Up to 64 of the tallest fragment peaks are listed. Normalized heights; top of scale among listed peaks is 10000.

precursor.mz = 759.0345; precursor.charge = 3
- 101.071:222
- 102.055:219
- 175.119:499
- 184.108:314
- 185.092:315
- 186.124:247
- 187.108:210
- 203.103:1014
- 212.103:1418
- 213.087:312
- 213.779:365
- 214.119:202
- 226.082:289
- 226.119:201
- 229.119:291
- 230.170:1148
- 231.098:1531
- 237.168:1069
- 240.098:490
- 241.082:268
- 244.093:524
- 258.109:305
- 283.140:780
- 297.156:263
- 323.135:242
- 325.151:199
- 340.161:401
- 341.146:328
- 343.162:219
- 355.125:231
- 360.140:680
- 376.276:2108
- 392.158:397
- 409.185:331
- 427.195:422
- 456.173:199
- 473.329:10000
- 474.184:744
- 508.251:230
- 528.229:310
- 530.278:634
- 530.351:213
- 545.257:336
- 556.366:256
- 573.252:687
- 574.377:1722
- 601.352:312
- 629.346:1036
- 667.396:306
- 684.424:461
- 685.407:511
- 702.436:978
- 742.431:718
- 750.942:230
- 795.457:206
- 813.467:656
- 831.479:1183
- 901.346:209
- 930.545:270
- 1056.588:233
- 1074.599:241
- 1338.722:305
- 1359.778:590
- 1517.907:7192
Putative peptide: TEENVSDGSPNAGSVEQTPK[TMT6plex] [99%]
Modifications: a TMT 6/10/11-plex tag on K20
Formula: C90[13C]4H152N25[15N]O39
Theoretical neutral mass: 2274.0815 Da
Error: +0.1 ppm
Intensity explained: 69%
Source protein: Cyclin-dependent kinase inhibitor 1B (CDKN1B, P46527)
Species: Homo sapiens
Neutral mass: 2274.082 Da
Residues whose order the peaks leave open: T1-E2, S6-A12, G13-S14
Matched peaks: 101.071 is Imm-Q, 102.055 is Imm-E, 184.108 is internal PN-CO, 185.092 is internal SP, 186.124 is internal NV-CO, 187.108 is internal VS, 203.103 is a2, 212.103 is internal PN, 213.087 is b2-H2O, 214.119 is internal NV, 226.082 is internal EN-H2O, 229.119 is internal VE, 230.170 is whole tag, 231.098 is b2, 237.168 is y2^2, 240.098 is internal EQ-H2O, 244.093 is internal EN, 258.109 is internal EQ, 283.140 is internal PNA, 325.151 is internal ENV-H2O, 340.161 is internal PNAG, 343.162 is internal ENV, 360.140 is b3, 376.276 is y1, 427.195 is internal PNAGS, 456.173 is b4-H2O, 473.329 is y2, 474.184 is b4, 545.257 is a5, 556.366 is y3-H2O, 573.252 is b5, 574.377 is y3, 684.424 is y4-H2O, 685.407 is y4-NH3, 702.436 is y4, 813.467 is y5-H2O, 831.479 is y5, 901.346 is b9-H2O, 930.545 is y6, 1056.588 is y8-H2O, 1074.599 is y8, 1338.722 is y11-H2O

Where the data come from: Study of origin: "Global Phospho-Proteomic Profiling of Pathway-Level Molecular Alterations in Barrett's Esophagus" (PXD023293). Sample source (organism): Homo sapiens. Recorded for this sample: material: esophageal biopsy; multiplexed: Barrett's esophagus, paired adjacent normal and non-Barrett's control biopsies. The digesting enzyme was trypsin. Mass spectrometer: Q Exactive HF-X. The peak lists were processed by MaxQuant, which moves fragments of known charge to their 1+ m/z.